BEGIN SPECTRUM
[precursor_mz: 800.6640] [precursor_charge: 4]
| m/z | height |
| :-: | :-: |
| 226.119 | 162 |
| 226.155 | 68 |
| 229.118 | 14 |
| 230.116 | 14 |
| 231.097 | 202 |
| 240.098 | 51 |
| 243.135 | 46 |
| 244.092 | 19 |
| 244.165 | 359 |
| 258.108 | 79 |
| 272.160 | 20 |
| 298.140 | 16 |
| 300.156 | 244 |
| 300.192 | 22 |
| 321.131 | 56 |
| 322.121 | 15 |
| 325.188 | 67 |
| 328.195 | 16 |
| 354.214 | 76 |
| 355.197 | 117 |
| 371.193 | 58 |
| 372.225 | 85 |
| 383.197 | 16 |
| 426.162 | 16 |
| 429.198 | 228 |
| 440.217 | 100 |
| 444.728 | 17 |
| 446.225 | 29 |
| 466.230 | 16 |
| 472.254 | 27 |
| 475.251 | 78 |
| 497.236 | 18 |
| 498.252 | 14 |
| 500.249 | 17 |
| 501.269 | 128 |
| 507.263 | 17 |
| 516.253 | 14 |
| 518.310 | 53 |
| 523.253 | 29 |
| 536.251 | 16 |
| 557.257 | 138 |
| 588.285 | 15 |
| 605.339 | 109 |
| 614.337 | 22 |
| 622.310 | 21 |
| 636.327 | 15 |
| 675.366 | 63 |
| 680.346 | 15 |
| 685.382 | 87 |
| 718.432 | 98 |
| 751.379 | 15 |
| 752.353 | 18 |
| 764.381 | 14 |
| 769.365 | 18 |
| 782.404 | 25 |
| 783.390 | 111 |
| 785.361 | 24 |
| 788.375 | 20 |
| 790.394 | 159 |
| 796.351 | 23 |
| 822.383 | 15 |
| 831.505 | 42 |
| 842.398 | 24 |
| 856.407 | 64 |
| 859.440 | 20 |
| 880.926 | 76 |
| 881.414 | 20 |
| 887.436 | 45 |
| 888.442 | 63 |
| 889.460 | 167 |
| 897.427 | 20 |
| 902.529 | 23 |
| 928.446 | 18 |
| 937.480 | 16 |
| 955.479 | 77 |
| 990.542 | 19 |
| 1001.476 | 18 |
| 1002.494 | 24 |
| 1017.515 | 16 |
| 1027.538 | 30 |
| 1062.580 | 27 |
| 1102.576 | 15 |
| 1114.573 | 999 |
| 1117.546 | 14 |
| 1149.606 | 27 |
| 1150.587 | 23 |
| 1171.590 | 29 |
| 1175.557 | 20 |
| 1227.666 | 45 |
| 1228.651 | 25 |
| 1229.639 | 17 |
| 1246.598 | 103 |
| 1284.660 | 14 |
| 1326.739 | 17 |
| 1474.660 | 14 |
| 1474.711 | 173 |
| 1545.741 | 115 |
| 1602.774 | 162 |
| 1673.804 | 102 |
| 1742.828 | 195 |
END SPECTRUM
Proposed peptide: (+57.02)-VPGHDHAAIGYALDAGASIVIPQVDTVEQAK
Match confidence: low, 45%
Other candidates: VPGH(+57.02)DHAAIGYALDAGASIVIPQVDTVEQAK (very low, 10%); VPGHDH(+57.02)AAIGYALDAGASIVIPQVDTVEQAK (very low, 10%)
The doubt is over which residue is modified.
Measured neutral mass: 3198.627 Da
Ion assignments, taking the likeliest candidate: 475.251 [y4] | 675.366 [y6] | 790.394 [y7] | 889.460 [y8] | 1017.515 [y9] | 1114.573 [y10] | 1227.666 [y11] | 614.337 [y11^2] | 1326.739 [y12] | 842.398 [b8] | 955.479 [b9] | 1175.557 [b11] | 588.285 [b11^2] | 1246.598 [b12] | 680.346 [b13^2] | 1474.711 [b14] | 1545.741 [b15] | 1602.774 [b16] | 1673.804 [b17] | 880.926 [b18^2] | 937.480 [b19^2] | 500.249 [y9-H2O^2] | 605.339 [y11-H2O^2] | 764.381 [b15-H2O^2] | 1742.828 [b18-H2O] | 928.446 [b19-H2O^2] | 226.155 [a2] | 226.119 [internal-PQ] | 229.118 [internal-LD] | 230.116 [internal-EQ-CO] | 240.098 [internal-EQ-H2O] | 244.092 [internal-DAG] | 258.108 [internal-EQ] | 272.160 [internal-ASI] | 300.156 [internal-ALD] | 300.192 [internal-SIV] | 325.188 [internal-PQV] | 371.193 [internal-ALDA] | 440.217 [internal-PQVD]

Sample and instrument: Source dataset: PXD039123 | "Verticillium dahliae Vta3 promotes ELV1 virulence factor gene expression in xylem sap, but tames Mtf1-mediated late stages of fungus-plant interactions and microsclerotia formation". This one is from Verticillium dahliae JR2. The proteins had been digested by trypsin. Data were collected on Q Exactive HF. The peak lists were processed by MaxQuant, which moves fragments of known charge to their 1+ m/z.